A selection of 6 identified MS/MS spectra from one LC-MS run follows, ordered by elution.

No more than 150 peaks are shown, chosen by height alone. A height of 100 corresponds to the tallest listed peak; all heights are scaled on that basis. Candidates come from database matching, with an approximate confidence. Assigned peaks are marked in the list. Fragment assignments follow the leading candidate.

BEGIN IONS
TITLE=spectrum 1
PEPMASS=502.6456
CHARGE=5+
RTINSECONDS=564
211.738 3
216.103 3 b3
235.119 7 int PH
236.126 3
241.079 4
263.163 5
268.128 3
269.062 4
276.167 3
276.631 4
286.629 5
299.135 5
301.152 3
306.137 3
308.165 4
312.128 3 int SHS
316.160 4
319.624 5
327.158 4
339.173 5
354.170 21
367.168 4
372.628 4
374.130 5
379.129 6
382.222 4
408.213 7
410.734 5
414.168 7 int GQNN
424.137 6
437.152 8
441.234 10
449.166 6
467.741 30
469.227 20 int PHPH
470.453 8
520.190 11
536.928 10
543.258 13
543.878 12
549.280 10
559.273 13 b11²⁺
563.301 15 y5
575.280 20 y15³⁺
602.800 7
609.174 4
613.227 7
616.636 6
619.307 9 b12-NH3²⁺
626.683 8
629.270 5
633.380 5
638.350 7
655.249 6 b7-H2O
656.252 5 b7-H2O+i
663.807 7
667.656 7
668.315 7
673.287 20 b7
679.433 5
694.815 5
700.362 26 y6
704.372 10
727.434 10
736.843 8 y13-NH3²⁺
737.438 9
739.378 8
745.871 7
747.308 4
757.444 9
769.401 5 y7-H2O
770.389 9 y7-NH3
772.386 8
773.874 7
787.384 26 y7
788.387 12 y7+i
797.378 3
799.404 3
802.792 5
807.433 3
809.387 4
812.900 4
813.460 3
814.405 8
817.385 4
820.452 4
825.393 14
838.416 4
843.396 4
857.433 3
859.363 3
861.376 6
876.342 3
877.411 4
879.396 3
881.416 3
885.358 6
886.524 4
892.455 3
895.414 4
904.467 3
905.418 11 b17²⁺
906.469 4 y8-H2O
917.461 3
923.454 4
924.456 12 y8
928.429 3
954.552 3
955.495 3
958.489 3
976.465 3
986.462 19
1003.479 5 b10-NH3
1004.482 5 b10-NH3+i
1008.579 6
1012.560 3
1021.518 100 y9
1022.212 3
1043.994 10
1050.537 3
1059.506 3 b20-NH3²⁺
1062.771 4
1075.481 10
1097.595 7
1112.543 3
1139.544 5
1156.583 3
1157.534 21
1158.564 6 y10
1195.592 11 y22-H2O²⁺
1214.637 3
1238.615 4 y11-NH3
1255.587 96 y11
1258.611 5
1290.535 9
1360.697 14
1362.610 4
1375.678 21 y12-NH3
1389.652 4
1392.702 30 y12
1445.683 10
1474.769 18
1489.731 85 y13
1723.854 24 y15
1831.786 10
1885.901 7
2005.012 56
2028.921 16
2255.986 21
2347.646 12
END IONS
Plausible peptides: {"TGGQNNTLPHPHPHPHSHSTTRV": "very strong, 99%"}
Chemical formula: C106H161N39O33; Protein: Neuroligin-1 (Nlgn1, Q62765); Stretches of unproven order: T1-G3, Q4-T7, P9-H10, S19-V23

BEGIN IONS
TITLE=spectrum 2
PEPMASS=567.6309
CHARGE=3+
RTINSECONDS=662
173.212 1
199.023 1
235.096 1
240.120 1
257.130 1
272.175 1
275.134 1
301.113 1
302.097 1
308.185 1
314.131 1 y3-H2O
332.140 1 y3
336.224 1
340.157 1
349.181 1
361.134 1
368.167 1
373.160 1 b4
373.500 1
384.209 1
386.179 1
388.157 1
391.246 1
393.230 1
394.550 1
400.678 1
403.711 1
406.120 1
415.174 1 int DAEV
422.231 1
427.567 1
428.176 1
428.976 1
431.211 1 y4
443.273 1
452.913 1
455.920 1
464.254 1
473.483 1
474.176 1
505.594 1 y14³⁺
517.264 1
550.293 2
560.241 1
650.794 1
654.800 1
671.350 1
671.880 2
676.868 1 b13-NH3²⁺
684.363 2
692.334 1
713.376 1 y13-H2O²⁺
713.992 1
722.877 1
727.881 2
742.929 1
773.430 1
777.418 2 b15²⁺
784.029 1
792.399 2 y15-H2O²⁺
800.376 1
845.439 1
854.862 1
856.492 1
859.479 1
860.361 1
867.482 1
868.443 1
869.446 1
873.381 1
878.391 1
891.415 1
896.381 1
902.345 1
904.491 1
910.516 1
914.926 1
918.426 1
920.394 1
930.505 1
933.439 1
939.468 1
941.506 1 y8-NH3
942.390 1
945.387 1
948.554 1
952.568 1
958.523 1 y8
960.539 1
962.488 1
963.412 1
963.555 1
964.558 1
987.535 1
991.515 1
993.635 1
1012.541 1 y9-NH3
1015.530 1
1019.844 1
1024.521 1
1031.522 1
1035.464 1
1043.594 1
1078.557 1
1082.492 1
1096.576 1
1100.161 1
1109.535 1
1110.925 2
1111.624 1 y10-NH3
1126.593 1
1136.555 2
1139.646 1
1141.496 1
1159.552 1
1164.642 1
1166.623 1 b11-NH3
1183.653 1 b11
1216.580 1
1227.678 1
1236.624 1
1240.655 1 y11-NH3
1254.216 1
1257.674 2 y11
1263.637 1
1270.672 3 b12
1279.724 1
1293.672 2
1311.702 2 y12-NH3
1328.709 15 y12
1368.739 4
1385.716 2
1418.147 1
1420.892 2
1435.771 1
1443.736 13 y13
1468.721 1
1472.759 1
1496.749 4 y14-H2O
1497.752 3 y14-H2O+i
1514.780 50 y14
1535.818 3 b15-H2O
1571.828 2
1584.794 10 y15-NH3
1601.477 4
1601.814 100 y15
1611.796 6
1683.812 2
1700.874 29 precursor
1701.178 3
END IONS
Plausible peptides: {"VSADAEVARRKSVPSE": "strong, 90%"}
Chemical formula: C70H121N23O26; Protein: Microtubule-associated protein 2 (Map2, P15146); Stretches of unproven order: E6-A8, R9-K11, P14-S15

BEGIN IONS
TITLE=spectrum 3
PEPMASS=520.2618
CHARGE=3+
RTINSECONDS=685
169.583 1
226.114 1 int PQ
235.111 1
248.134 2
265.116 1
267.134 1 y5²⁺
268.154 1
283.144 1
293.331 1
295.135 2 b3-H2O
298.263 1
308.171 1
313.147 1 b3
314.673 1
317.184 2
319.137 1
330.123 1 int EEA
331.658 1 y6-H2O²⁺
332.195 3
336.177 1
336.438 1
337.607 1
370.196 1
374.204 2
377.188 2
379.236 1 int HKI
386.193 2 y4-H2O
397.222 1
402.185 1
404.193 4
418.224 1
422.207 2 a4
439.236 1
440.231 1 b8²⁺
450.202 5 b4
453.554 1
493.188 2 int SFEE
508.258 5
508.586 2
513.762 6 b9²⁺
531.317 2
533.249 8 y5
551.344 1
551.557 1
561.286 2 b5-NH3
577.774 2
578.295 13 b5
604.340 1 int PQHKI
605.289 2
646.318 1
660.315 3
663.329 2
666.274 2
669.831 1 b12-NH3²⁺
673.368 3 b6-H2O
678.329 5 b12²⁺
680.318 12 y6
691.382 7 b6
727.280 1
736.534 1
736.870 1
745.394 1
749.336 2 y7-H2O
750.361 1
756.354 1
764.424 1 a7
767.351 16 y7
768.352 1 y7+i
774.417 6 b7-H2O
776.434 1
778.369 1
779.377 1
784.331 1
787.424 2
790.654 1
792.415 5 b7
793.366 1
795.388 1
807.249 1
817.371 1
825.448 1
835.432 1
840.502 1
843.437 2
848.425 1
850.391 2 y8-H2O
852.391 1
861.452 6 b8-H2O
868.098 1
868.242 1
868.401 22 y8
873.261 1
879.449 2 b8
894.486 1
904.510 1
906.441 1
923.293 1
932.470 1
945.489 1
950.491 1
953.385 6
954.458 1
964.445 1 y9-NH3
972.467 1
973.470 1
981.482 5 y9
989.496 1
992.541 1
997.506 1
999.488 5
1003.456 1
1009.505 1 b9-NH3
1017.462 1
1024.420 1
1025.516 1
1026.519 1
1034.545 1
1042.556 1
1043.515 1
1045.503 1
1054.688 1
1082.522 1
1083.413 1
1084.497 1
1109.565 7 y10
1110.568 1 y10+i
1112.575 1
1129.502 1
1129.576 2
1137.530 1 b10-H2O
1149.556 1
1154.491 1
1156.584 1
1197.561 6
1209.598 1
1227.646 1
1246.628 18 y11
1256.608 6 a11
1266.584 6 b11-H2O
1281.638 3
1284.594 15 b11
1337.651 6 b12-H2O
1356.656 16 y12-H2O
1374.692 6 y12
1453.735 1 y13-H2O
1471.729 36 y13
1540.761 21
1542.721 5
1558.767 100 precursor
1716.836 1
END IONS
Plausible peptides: {"SPQHKITSFEEAKG": "very strong, 99%"}
Chemical formula: C68H107N19O23; Protein: Protein phosphatase 3 catalytic subunit alpha (Ppp3ca, P63329); Stretches of unproven order: K13-G14

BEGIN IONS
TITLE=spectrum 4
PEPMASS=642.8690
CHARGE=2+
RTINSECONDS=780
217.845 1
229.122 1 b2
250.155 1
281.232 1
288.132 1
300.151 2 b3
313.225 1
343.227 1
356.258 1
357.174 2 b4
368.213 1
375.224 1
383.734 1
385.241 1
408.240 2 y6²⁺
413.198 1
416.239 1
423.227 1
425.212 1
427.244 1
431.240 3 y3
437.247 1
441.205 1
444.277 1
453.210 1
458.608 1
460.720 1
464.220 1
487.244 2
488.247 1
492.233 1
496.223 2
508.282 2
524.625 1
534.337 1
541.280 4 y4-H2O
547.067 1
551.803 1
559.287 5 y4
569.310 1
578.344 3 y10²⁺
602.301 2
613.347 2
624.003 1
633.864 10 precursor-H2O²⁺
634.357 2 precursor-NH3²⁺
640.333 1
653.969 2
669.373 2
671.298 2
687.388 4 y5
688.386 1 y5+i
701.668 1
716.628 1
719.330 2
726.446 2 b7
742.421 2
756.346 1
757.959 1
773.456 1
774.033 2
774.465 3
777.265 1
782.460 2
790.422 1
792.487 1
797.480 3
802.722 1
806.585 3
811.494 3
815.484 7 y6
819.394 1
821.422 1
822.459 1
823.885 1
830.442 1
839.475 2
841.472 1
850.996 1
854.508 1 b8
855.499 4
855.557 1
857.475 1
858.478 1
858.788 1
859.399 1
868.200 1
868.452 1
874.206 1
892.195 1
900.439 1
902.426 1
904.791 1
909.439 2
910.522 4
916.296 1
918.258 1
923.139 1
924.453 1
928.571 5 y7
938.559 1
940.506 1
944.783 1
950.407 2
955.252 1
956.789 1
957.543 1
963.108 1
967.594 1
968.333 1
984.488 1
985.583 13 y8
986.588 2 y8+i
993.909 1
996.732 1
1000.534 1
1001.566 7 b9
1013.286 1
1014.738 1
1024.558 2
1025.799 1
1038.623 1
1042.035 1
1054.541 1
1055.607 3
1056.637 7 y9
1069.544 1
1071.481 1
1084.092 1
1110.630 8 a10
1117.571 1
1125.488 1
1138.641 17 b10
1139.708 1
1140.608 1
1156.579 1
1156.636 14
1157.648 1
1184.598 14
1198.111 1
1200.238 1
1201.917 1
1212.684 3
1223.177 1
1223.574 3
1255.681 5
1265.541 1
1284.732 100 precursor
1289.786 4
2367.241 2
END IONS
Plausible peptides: {"(ac)-SVAGLKKQFHK": "very strong, 99%"}
Chemical formula: C59H97N17O15; Stretches of unproven order: none

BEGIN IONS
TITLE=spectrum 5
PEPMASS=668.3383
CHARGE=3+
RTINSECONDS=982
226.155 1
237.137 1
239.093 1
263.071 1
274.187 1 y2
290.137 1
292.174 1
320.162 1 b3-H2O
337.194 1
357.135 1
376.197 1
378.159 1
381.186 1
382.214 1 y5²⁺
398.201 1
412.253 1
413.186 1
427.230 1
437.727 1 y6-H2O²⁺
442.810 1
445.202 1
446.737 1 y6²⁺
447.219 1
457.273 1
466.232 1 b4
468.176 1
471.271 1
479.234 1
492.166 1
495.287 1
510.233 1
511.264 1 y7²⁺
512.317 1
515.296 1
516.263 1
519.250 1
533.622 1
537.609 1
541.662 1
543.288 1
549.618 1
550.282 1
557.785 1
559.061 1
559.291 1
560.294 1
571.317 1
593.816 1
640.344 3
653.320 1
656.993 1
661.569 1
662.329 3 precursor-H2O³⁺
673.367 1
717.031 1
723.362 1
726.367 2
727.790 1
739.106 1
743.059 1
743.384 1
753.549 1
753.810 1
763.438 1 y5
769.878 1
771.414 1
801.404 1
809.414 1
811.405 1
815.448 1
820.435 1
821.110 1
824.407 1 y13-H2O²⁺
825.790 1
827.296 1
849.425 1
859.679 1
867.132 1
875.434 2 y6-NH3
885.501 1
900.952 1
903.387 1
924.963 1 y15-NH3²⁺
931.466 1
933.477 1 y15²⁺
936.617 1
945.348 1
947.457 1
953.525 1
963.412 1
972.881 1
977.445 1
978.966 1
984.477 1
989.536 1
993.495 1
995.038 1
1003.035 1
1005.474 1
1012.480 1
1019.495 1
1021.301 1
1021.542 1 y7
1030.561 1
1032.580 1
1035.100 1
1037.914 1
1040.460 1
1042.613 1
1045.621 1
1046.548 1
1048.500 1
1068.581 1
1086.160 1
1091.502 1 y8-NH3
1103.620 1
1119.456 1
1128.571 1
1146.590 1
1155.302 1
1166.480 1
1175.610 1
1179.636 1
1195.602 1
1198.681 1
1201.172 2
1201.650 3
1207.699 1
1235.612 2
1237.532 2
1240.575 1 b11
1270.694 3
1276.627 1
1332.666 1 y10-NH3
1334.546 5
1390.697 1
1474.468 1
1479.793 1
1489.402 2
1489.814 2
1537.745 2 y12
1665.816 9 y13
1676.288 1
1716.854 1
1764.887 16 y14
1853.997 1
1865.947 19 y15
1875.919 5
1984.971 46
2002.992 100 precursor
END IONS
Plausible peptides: {"HTVQSTLQSEEWFRVR": "strong, 90%"}
Chemical formula: C88H135N27O27; Protein: Neurofilament heavy polypeptide (Nefh, P16884); Stretches of unproven order: S5-S9, W12-R14, V15-R16

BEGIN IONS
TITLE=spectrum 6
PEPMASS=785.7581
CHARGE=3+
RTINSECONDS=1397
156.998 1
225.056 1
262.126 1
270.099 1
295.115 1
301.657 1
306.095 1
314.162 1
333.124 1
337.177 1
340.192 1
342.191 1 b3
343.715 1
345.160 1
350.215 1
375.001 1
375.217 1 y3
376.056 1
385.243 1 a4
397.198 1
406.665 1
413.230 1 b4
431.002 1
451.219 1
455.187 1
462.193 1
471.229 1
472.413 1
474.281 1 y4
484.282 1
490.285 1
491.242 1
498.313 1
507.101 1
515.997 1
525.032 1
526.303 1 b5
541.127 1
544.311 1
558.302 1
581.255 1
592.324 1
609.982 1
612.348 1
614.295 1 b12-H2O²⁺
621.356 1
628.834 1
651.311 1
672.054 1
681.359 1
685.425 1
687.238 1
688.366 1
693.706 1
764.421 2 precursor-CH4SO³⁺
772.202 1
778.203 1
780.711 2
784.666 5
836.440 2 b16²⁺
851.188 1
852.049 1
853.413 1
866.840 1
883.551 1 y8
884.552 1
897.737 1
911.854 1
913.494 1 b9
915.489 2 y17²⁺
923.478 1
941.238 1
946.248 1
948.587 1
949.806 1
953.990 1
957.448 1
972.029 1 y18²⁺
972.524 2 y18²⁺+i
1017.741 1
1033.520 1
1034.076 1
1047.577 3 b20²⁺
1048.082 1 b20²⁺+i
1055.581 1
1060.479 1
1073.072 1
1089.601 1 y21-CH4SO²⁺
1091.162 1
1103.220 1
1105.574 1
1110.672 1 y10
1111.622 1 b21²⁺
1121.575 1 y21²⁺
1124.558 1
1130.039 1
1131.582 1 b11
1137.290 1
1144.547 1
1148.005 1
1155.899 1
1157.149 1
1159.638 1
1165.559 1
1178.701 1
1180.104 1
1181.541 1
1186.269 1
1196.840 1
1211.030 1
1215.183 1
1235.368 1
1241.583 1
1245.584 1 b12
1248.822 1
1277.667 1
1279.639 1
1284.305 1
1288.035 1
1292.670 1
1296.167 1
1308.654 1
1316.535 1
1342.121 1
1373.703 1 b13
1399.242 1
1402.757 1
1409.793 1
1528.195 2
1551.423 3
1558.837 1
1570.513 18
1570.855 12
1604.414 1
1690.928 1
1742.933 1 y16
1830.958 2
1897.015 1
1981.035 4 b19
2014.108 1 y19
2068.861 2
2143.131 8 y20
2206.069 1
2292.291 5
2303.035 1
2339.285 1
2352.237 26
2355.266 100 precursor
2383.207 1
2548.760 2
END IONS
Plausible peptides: {"IVEALSGKDM(ox)ANQVKAPLVLKD": "strong, 90%"}
Chemical formula: C103H179N27O33S; Protein: Parkinson disease protein 7 homolog (Park7, O88767); Stretches of unproven order: G7-D9, M10-A11, K15-A16, P17-L18

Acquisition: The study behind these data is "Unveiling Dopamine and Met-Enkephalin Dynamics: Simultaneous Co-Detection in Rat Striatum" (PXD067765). The sample derives from Rattus norvegicus. Note that the peptides were measured with no protease digestion. Instrument of acquisition: timsTOF Pro 2.